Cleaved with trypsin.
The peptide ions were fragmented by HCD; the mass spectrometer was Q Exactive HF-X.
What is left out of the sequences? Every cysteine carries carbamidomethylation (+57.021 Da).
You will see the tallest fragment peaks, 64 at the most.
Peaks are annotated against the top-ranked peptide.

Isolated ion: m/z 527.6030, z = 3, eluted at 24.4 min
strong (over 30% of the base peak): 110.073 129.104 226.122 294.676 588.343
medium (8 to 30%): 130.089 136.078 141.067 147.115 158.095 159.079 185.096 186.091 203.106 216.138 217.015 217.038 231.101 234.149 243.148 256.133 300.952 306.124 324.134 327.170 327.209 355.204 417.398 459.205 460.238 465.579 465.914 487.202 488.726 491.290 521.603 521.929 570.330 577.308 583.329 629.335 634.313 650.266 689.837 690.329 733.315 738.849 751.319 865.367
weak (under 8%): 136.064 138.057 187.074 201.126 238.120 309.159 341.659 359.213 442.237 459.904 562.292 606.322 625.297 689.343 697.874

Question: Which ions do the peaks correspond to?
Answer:
147.115,y1 +K
234.149,y2 +S
491.290,y5 +SAV
588.343,y6 +P
294.676,y6++
629.335,y11++
697.874,y12++ +H
465.579,y12+++
187.074,b2 +AD
324.134,b3 +H
487.202,b4 +Y
650.266,b5 +Y
751.319,b6 +T
865.367,b7 +N
129.104,y1-H2O
130.089,y1-NH3
216.138,y2-H2O
570.330,y6-H2O
306.124,b3-H2O
159.079,a2
459.205,a4
521.603,precursor-H2O+++
521.929,precursor-NH3+++
238.120,internal PSA-H2O
256.133,internal PSA
355.204,internal PSAV
442.237,internal PSAVS
110.073,immonium H
136.078,immonium Y
465.914,y12+++ 13C

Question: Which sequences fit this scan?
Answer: ADHYYTNKPSAVSK
Confidence in the match: 99%
Also possible: none close